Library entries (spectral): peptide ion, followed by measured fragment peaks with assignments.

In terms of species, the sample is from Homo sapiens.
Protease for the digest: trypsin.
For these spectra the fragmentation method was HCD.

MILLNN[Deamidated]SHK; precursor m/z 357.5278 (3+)
• 104.053 → 54.2 "imm M",
• 110.072 → 29.7 "imm H",
• 120.081 → 34.6,
• 129.102 → 17.0 "y1-18",
• 130.086 → 12.2 "y1-17",
• 133.086 → 8.7,
• 136.076 → 4.8,
• 143.118 → 4.3,
• 147.113 → 17.0 "y1",
• 156.077 → 10.4,
• 169.134 → 4.8,
• 172.116 → 57.6,
• 183.113 → 3.0,
• 186.106 → 7.6 "y3(2+)",
• 187.144 → 5.9,
• 197.129 → 3.5,
• 199.181 → 88.0 "int IL-28",
• 201.123 → 3.1,
• 212.103 → 3.7,
• 215.139 → 3.5,
• 217.137 → 100.0 "a2",
• 223.156 → 3.4,
• 225.099 → 22.6 "int SH",
• 227.176 → 35.4 "int IL",
• 228.134 → 3.2 "int LN",
• 233.165 → 4.3,
• 243.109 → 5.9,
• 243.619 → 3.4 "y4(2+)",
• 244.166 → 19.5,
• 245.132 → 27.2 "b2",
• 251.150 → 7.0,
• 266.161 → 14.7 "y2-18",
• 282.218 → 3.0,
• 284.172 → 21.2 "y2",
• 285.135 → 5.2,
• 300.641 → 3.0 "y5(2+)",
• 310.213 → 4.0,
• 317.218 → 3.0,
• 322.114 → 3.5 "int N[Deamidated]SH-18",
• 340.124 → 4.6 "int N[Deamidated]SH",
• 353.193 → 6.0 "y3-18",
• 371.204 → 34.4 "y3",
• 400.256 → 3.3,
• 413.725 → 4.5 "y7(2+)",
• 423.199 → 4.1,
• 423.296 → 3.5,
• 437.142 → 3.8,
• 454.169 → 5.9 "int NN[Deamidated]SH",
• 454.276 → 3.3,
• 468.220 → 8.4 "y4-18",
• 472.179 → 3.9,
• 486.231 → 23.5 "y4",
• 499.324 → 5.6,
• 565.237 → 4.4,
• 567.251 → 3.1,
• 582.264 → 8.9 "y5-18",
• 583.248 → 11.8 "y5-17",
• 585.260 → 3.1,
• 600.275 → 37.8 "y5",
• 600.371 → 4.9,
• 695.347 → 5.6 "y6-18",
• 696.336 → 5.5 "y6-17",
• 713.358 → 26.8 "y6",
• 826.442 → 5.5 "y7"
Confidence in the match: almost certain

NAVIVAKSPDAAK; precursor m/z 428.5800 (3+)
• 110.072 → 1.2,
• 113.072 → 1.8,
• 124.040 → 1.6,
• 129.102 → 20.6 "y1-18",
• 129.110 → 1.3,
• 130.087 → 1.3 "y1-17",
• 141.066 → 2.9,
• 143.118 → 1.3 "int AV-28",
• 147.113 → 10.1 "y1",
• 150.093 → 1.0,
• 157.134 → 2.3,
• 158.093 → 20.0 "a2",
• 171.113 → 3.2 "int AV",
• 185.165 → 16.0 "int VI-28",
• 186.088 → 8.7 "b2",
• 200.140 → 7.3 "y2-18",
• 204.306 → 1.2,
• 208.953 → 100.0,
• 213.160 → 14.6 "int VI",
• 218.150 → 1.6 "y2",
• 223.107 → 11.4,
• 226.118 → 4.0,
• 240.135 → 2.2,
• 251.103 → 2.6,
• 251.138 → 3.3 "y5(2+)",
• 268.129 → 2.4 "b3-17",
• 284.124 → 1.6 "int PDA",
• 284.198 → 3.5 "int AVI",
• 285.156 → 3.2 "b3",
• 289.188 → 8.3 "y3",
• 294.181 → 3.1,
• 318.922 → 35.0,
• 358.703 → 3.8 "y7(2+)",
• 359.029 → 9.4,
• 364.185 → 2.0,
• 371.154 → 2.0 "int SPDA",
• 381.821 → 1.5,
• 394.219 → 15.2 "y8(2+)",
• 400.538 → 2.0,
• 417.232 → 6.9,
• 417.566 → 14.1,
• 443.753 → 32.7 "y9(2+)",
• 493.486 → 1.6,
• 500.295 → 23.0 "y10(2+)",
• 501.261 → 14.0 "y5",
• 502.274 → 3.7,
• 549.833 → 6.9 "y11(2+)",
• 585.346 → 3.5 "y12(2+)",
• 588.299 → 23.0 "y6",
• 590.326 → 2.3,
• 674.350 → 3.6,
• 696.738 → 2.2,
• 716.390 → 14.2 "y7",
• 787.432 → 23.9 "y8",
• 886.493 → 12.0 "y9"
Confidence in the match: highly likely